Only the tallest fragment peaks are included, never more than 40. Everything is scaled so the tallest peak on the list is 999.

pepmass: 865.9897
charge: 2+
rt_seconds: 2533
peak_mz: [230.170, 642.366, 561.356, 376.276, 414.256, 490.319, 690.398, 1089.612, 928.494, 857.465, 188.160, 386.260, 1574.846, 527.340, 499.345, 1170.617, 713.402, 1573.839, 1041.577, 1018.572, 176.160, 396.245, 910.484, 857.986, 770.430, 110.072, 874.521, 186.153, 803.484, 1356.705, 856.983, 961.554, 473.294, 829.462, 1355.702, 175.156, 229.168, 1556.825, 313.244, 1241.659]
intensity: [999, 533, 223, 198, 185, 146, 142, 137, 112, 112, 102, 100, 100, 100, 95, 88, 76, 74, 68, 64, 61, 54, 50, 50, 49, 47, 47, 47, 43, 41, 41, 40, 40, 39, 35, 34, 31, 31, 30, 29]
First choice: (+229.16)-PSLDAGSAIEANK(+229.16)
P(correct): 0.99
PTMs: a TMT 6/10/11-plex tag on the N-terminus and a TMT 6/10/11-plex tag on K13; Elemental formula: C69[13C]8H129N17[15N]2O25; Intensity explained: 87%; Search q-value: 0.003; Source protein: Isoform 2 of Sarcalumenin (Srl, Q7TQ48-1); Position in protein: 316-328; Organism: Mus musculus
Explained peaks: cleaved tag 230.170 | y1 376.276 | a2 386.260 | b2-H2O 396.245 | b2 414.256 | y2-NH3 473.294 | y2 490.319 | a3 499.345 | b3 527.340 | y3 561.356 | b4 642.366 | y4 690.398 | b5 713.402 | b6 770.430 | y5 803.484 | a7 829.462 | prec-H2O^2+ 856.983 | b7 857.465 | y6 874.521 | b8-H2O 910.484 | b8 928.494 | y7 961.554 | y8 1018.572 | b9 1041.577 | y9 1089.612 | b10 1170.617 | b11 1241.659 | b12 1355.702 | b12 M+1 1356.705

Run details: Sample species: Mus musculus. Peptides were produced with trypsin as the protease. MS instrument: Q Exactive | fragmentation: HCD.